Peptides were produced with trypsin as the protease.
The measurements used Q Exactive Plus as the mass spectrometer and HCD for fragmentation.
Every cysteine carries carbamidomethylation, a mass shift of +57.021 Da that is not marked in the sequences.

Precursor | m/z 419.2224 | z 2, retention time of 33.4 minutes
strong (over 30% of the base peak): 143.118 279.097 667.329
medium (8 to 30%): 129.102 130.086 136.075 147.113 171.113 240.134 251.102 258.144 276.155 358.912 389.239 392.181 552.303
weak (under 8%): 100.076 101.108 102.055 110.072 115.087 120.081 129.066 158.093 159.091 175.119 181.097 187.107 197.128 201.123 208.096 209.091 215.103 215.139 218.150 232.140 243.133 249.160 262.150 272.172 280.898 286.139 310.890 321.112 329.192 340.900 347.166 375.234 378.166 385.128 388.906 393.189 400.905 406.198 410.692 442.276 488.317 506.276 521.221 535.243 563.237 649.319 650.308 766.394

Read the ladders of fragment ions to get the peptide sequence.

For the precursor at m/z 419.2224 in charge state 2+, the neutral mass is 836.430 Da.

y ladder, read from the C-terminal end, beginning with water plus a proton (19.018):
y1 147.113: +128.095 = K
y2 276.155: +129.042 = E
y3 389.239: +113.084 = L/I
y4 552.303: +163.064 = Y
y5 667.329: +115.026 = D
y6 766.394: +99.065 = V
Step from the final y ion to the whole peptide (MH+): 71.04 = A

From a start of one proton (1.007), the b ions read from the N-terminal end:
b2 171.113: +170.106 = possibly A + V, or G + L/I
b3 286.139: +115.026 = D

The matched peptide reads AVDYIEK and has a calculated mass of 836.428 Da. The steps do not tell L from I, so the letters chosen there are not shown by the ladders.

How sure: almost certain
Peak labels: a2 at 143.118, y5 at 667.329, internal DY at 279.097, a3 at 258.144, y2 at 276.155, y1-18 at 129.102, y1 at 147.113, b2 at 171.113, internal DY-28 at 251.102, y4 at 552.303, y3 at 389.239, internal DYI at 392.181, Imm-Y at 136.075, y1-17 at 130.086, internal IE at 243.133, Imm-E at 102.055, y6 at 766.394, b3 at 286.139, internal VDY at 378.166, internal IE-28 at 215.139, internal DYIE at 521.221, y5-18 at 649.319, internal VD at 215.103, internal VD-28 at 187.107, y5-17 at 650.308, Imm-K at 101.108, internal YIE at 406.198